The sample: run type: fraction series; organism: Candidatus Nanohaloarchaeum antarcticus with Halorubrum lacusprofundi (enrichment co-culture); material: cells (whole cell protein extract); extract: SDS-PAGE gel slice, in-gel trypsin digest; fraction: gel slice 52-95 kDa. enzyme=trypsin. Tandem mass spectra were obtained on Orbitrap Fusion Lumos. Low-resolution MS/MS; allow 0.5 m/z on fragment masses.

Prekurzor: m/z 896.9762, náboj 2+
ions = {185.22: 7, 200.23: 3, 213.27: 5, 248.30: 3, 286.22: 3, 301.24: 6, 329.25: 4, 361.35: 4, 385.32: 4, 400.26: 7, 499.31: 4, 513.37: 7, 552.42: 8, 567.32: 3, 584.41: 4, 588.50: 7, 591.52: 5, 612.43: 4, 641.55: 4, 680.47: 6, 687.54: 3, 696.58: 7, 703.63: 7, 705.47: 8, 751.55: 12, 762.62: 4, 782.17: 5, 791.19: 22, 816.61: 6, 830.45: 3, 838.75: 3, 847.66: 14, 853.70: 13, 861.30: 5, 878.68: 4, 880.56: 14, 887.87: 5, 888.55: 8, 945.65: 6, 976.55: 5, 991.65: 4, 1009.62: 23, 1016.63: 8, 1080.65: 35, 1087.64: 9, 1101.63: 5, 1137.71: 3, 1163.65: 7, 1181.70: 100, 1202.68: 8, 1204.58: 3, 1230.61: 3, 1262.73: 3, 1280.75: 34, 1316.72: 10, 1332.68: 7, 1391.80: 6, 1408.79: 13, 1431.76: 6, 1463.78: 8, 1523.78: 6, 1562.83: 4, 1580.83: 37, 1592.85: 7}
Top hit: VIGDQVTAEEAKTYLR
Reliability: 99%
Chemical formula: C78H129N21O27; Monoisotopic mass: 1791.9367 Da; Matched intensity: 64%; Measured neutral mass: 1791.938 Da
Peak labels: a2 185.22, b2 213.27, b4 385.32, b5 513.37, y4 552.42, a6 584.41, y10^2+ 591.52, b6 612.43, y5 680.47, y6 751.55, y13^2+ 762.62, y14^2+ 791.19, y15^2+ 847.66, y7 880.56, y8-H2O 991.65, y8 1009.62, y9 1080.65, y10-H2O 1163.65, y10 1181.70, y11-H2O 1262.73, y11 1280.75, y12-NH3 1391.80, y12 1408.79, y13 1523.78, y14-H2O 1562.83, y14 1580.83